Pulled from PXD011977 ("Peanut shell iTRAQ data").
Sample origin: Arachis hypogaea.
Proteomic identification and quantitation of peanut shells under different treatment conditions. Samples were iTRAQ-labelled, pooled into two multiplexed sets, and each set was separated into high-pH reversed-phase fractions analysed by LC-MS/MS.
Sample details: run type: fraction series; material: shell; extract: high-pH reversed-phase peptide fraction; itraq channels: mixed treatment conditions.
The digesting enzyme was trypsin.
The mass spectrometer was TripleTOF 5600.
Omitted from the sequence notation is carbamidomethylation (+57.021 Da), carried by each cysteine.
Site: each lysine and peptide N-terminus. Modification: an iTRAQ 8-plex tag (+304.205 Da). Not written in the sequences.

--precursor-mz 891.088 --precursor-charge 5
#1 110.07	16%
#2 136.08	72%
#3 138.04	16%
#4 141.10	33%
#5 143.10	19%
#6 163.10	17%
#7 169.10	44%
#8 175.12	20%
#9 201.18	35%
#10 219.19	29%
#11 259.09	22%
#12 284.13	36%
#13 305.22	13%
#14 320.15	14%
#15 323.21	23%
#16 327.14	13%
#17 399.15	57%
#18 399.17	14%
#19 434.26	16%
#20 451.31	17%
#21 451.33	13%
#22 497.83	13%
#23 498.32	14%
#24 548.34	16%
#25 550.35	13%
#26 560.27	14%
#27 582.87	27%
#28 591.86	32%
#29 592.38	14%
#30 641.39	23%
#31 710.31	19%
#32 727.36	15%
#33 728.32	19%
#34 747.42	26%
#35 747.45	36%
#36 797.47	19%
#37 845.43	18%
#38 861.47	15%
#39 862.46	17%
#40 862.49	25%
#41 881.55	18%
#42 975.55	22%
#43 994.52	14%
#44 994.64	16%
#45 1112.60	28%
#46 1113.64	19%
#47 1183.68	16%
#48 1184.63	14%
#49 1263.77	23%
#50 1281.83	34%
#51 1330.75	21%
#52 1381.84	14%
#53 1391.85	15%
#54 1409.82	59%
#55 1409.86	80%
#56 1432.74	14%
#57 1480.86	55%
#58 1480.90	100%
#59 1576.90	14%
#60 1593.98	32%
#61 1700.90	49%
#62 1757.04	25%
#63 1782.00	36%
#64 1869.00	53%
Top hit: KGSITSVQAIYVPADDLTDPAPATTFAHLDATTVLSR [probable]
Modifications: only the fixed ones | Formula: C184[13C]14H320N50[15N]2O63 | Theoretical neutral mass: 4450.3845 Da | Matched intensity: 53% | Bonds covered: 15 of 36 | Measured neutral mass: 4450.404 Da | Order not fixed by the main ion series: K1-I4, V12-D19, P20-A21, P22-A27, A31-S36
Assignments: {"110.07": "imm. H", "136.08": "imm. Y", "141.10": "internal PA-CO", "169.10": "internal PA", "175.12": "y1", "284.13": "internal PAD", "399.15": "internal PADD", "497.83": "b4++", "548.34": "b5++", "582.87": "b6-H2O++", "591.86": "b6++", "641.39": "b7++", "747.42": "y7", "845.43": "y8-NH3", "862.46": "y8", "975.55": "y9", "994.64": "b4", "1112.60": "y10", "1263.77": "b7-H2O", "1391.85": "b8-H2O", "1409.86": "b8", "1480.90": "b9", "1593.98": "b10", "1700.90": "y16", "1757.04": "b11", "1869.00": "y18"}